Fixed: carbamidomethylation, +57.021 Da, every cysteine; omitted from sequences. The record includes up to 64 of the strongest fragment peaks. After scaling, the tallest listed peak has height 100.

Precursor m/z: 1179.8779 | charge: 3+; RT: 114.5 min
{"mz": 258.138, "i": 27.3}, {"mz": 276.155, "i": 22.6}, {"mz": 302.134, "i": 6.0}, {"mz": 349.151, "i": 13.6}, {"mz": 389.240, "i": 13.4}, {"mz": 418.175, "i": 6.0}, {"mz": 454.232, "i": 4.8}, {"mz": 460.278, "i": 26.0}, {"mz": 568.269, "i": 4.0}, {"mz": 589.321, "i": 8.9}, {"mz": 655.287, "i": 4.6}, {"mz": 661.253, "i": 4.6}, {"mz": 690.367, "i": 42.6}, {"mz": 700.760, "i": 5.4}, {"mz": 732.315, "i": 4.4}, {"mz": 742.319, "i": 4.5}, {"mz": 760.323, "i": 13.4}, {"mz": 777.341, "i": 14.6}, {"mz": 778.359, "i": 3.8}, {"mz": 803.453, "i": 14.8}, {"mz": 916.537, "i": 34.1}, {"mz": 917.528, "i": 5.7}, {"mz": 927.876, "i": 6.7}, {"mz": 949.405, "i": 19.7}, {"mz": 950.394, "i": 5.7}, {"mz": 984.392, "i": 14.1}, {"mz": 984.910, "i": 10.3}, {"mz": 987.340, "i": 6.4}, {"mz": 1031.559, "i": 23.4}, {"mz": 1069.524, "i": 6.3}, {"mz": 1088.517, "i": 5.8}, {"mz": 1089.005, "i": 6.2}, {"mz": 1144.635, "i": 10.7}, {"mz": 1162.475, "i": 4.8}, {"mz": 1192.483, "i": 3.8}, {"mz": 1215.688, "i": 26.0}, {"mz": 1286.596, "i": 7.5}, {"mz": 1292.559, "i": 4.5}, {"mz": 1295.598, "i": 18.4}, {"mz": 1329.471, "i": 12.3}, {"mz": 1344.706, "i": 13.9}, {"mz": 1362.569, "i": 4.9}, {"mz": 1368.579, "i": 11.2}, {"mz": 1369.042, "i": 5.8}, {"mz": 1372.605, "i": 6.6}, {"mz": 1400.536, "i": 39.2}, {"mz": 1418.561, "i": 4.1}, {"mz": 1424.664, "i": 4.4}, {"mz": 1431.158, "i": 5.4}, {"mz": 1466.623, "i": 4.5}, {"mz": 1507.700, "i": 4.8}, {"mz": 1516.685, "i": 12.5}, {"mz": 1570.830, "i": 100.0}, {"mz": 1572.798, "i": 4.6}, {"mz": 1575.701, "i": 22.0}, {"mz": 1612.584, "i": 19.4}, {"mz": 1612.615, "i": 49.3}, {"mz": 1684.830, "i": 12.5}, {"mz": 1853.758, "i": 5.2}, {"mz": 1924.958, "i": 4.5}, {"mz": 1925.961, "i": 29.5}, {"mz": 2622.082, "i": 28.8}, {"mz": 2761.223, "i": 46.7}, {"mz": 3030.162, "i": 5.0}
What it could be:
#1 YGQSAGNVGDEGGVAPDIQNPEEALDLITEAIEK plus a calcium ion in place of two protons (+37.947 Da), site not determined 0.90
From protein: Enolase (SMACR_00379, A0A8S8ZQ61) | Residues: 201-234 | Observed mass: 3536.612 Da
Fragment annotation:
- y2, 276.155
- internal TEA, 302.134
- b3, 349.151
- y3, 389.240
- b4-H2O, 418.175
- y4, 460.278
- y5, 589.321
- b7-NH3, 661.253
- y6, 690.367
- b8-NH3, 760.323
- b8, 777.341
- y7, 803.453
- y8, 916.537
- b10, 949.405
- y9, 1031.559
- y19 2+, 1088.517
- y10, 1144.635
- b13, 1192.483
- y11, 1215.688
- y24-NH3 2+, 1286.596
- y12, 1344.706
- b15, 1362.569
- y26-NH3 2+, 1372.605
- y29-NH3 2+, 1507.700
- y14, 1570.830
- b17, 1612.615
- b19, 1853.758
- b26, 2622.082
- y26, 2761.223

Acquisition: Biological source: Sordaria macrospora. Recorded for this sample: strain: R19027 (wild type); genotype: wild type; genome: PRJNA391581; material: mycelium; time: 7 days; medium: BMM liquid medium; method: trypsin digestion, pH 8. Digestion of the proteins employed trypsin.